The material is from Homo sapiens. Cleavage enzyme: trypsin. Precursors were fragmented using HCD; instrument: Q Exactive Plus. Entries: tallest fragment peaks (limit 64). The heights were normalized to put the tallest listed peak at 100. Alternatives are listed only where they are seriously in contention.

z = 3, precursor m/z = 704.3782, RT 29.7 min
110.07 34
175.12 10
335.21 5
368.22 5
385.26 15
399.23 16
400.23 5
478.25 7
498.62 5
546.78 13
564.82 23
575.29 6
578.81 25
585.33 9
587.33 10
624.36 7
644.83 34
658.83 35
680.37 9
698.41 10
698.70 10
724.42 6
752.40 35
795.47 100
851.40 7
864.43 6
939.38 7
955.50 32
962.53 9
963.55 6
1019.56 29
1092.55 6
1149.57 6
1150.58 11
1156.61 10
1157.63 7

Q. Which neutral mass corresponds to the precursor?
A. 2110.113 Da, i.e. (m/z − 1.00728) × 3.

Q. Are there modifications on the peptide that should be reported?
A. Yes: carbamidomethylation on C11.

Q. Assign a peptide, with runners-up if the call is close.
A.
#1 RLEPQQPLGHC[Carbamidomethyl]PLAEPLR [99%]

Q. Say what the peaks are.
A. imm H 110.07 | y_1 175.12 | y_3-NH3 368.22 | y_3 385.26 | b_3 399.23 | y_8 2+ 478.25 | y_9 2+ 546.78 | y_10 2+ 575.29 | b_10 2+ 578.81 | y_5 585.33 | b_5 624.36 | b_11 2+ 658.83 | y_12 2+ 680.37 | y_6 698.41 | precursor-NH3 3+ 698.70 | b_6 752.40 | y_7 795.47 | y_8 955.50 | b_8 962.53 | b_9 1019.56 | y_9 1092.55 | y_10 1149.57 | b_10 1156.61

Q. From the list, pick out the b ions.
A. b3, b5, b6, b8, b9, b10 and b11.

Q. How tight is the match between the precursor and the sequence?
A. Using the theoretical m/z of 704.3775, one obtains an error of +1.0 ppm.

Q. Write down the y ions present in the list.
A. y1, y3, y5, y6, y7, y8, y9, y10 and y12.